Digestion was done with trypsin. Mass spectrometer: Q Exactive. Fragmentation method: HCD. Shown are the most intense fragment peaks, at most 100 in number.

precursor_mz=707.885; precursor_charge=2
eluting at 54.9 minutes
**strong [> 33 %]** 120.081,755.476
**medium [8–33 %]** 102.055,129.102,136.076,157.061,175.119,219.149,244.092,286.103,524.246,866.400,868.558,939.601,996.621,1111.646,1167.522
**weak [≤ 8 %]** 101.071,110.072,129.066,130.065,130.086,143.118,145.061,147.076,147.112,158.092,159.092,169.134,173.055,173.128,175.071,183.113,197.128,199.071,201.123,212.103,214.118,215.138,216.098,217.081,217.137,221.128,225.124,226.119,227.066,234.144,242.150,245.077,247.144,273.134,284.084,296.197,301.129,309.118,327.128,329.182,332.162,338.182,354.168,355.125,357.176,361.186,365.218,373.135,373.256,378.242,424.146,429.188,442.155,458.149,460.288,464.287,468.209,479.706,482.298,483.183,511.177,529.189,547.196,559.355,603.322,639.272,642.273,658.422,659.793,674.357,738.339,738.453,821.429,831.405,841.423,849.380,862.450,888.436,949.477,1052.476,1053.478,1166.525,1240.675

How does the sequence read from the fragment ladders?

The 2+ precursor ion, m/z 707.885, has neutral mass 1413.755 Da.

y series | from C-terminus | start H2O + H+ (19.018):
y1 175.119: +156.101 = R
y3 373.256: +198.137 = a gap consistent with V + V
y4 460.288: +87.032 = S
y5 559.355: +99.067 = V
y6 658.422: +99.067 = V
y7 755.476: +97.054 = P
y8 868.558: +113.082 = L/I
y9 939.601: +71.043 = A
y10 996.621: +57.020 = G
y11 1111.646: +115.025 = a gap consistent with D
What remains between the final y ion and the whole peptide (MH+)? 303.12 = a gap (could be M(+15.99) + R, in either order)

The b series goes from the N-terminus, and its starting value is a proton (1.007):
b2 175.071: +174.064 = a gap (could be A + C, or S + S, in either order)
b? 547.196: +372.125 = residues not identified by this step

The complement of y 1111.646 lies 129.05 from b 175.071: E

Result: {174.064}E{115.025}GALPVVS{198.137}R, incomplete where a mass is shown. Each L may be isoleucine.

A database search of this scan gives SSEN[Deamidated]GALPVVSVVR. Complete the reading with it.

174.064 Da is SS, whose residues add up to 174.064.
115.025 Da is N[Deamidated], whose residues add up to 115.027.
198.137 Da is VV, whose residues add up to 198.137.
The peptide's calculated mass is 1413.746 Da.

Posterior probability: 99%
Fragment matches: y1+ = 175.119; y3+ = 373.256; y4+ = 460.288; y5+ = 559.355; y6+ = 658.422; y7+ = 755.476; y7++ = 378.242; y8+ = 868.558; y9+ = 939.601; y10+ = 996.621; y11+ = 1111.646; b2+ = 175.071; b6+ = 547.196; y1-NH3+ = 158.092; y7-NH3+ = 738.453; b2-H2O+ = 157.061; b3-H2O+ = 286.103; b5-H2O+ = 458.149; b6-H2O+ = 529.189; b7-H2O+ = 642.273; a2+ = 147.076; int. GAL = 242.150; int. N[Deamidated]GA = 244.092; int. PVV = 296.197; int. N[Deamidated]GAL = 357.176; int. EN[Deamidated]GA = 373.135; int. PVVSV = 482.298; immonium E = 102.055